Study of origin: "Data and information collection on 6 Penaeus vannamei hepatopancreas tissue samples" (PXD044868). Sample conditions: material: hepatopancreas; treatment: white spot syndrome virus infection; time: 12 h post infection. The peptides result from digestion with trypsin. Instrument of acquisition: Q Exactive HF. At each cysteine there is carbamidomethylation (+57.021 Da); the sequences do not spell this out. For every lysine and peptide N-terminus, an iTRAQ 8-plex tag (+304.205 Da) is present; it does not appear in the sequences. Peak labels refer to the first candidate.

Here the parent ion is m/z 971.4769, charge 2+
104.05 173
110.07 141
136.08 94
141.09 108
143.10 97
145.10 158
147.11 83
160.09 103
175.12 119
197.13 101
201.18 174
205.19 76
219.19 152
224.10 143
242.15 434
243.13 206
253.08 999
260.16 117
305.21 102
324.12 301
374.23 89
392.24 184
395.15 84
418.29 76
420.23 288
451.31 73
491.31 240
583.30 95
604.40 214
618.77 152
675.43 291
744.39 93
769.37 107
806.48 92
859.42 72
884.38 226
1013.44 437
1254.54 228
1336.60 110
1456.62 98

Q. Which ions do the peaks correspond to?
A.
y2 260.16
b1 420.23
b2 583.30
b4 769.37
b5 884.38
b6 1013.44
b9 1254.54
b11 1456.62
y2-18 242.15
y2-17 243.13
a1 392.24
imm M 104.05
imm Y 136.08

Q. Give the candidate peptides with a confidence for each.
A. DYGEDEPSGMALLQL [confident]

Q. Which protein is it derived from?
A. Putative spectrin beta chain, non-erythrocytic 2 isoform X1 (C7M84_022168, A0A423U7J3), residues 590 to 604; the same sequence is also encoded elsewhere (other genes: 1).